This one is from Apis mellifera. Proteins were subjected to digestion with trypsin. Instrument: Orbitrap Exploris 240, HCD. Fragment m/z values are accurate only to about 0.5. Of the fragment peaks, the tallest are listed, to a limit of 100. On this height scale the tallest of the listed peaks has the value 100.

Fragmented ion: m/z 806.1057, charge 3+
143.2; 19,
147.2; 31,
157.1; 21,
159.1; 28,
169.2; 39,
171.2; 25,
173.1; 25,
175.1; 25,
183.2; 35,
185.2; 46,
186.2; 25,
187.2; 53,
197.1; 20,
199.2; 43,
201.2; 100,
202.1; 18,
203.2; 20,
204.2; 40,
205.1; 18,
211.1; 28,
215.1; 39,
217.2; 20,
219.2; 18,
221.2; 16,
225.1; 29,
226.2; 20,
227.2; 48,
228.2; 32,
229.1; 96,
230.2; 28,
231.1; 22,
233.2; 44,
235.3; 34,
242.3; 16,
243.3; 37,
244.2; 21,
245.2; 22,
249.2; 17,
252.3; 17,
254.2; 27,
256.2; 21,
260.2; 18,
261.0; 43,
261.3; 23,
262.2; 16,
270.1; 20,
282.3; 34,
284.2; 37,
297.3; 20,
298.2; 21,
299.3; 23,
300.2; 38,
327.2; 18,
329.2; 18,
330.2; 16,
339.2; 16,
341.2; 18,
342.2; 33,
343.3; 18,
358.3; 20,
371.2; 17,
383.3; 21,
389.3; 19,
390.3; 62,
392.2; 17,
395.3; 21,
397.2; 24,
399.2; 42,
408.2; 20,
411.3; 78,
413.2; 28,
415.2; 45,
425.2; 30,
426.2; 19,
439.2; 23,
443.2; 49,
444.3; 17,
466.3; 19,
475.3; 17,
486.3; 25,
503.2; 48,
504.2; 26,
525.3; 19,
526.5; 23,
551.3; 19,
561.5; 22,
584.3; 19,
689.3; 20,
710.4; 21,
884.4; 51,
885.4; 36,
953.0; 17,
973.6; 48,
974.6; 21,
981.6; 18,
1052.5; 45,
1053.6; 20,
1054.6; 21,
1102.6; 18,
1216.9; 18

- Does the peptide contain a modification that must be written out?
  No, nothing to report.

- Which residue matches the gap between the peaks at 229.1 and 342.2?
  It works out to 113.1, which fits leucine or isoleucine (L/I) (residue mass 113.1).

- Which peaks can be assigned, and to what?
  [(147.2, "y1 +K"), (260.2, "y2 +L"), (561.5, "y5 +IST"), (973.6, "y9"), (551.3, "y10++ +K"), (953.0, "y16++"), (229.1, "b2 +VE"), (342.2, "b3 +L"), (399.2, "b4 +G"), (211.1, "b2-H2O"), (201.2, "a2"), (159.1, "imm W"), (974.6, "y9 isotope")]

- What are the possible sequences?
  VELGIPYELWDKPSVEISTLK [secure, 99%]

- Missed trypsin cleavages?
  No, none.

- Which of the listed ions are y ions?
  y1, y2, y5, y9, y10 and y16.

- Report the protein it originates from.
  Protein canopy homolog 3 (LOC113219230, A0A7M7SRN3), residues 129 to 149.

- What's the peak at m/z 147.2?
  The ion at m/z 147.2 is y1, corresponding to the last residue (K), charge 1+.